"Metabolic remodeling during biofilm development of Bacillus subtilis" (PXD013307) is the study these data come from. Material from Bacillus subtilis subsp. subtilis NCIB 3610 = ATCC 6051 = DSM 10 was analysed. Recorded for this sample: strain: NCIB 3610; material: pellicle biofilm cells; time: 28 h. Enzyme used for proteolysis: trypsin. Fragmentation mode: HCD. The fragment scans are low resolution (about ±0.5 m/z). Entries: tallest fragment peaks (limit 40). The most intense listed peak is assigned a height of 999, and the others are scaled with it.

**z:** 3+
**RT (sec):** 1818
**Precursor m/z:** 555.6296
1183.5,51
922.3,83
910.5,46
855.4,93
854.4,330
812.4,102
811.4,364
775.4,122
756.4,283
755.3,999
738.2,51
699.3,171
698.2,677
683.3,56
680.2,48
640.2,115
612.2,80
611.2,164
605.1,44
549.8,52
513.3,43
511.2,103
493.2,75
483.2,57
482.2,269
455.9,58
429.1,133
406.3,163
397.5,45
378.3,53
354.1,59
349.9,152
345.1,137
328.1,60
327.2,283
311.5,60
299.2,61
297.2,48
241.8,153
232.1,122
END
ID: RAVPSEDVLSEHLGR (firm)
Elemental formula: C70H117N23O24
Monoisotopic mass: 1663.8642 Da
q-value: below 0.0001
From protein: DNA polymerase I (polA, O34996)
Position in protein: 439-453
Measured neutral mass: 1663.867 Da
Fragment matches:
y2+ 232.1
y3+ 345.1
y4+ 482.2
y4++ 241.8
y5+ 611.2
y6+ 698.2
y6++ 349.9
y7+ 811.4
y7++ 406.3
y8+ 910.5
y8++ 455.9
y9++ 513.3
b3+ 327.2
b5+ 511.2
b6+ 640.2
b7++ 378.3
b8+ 854.4
b11+ 1183.5
y6-H2O+ 680.2
b5-H2O+ 493.2
b7-NH3+ 738.2
a3+ 299.2
b7+ or y14++ 755.3
precursor-H2O+++ 549.8
y5+ isotope 612.2
y6+ isotope 699.3
y7+ isotope 812.4
b8+ isotope 855.4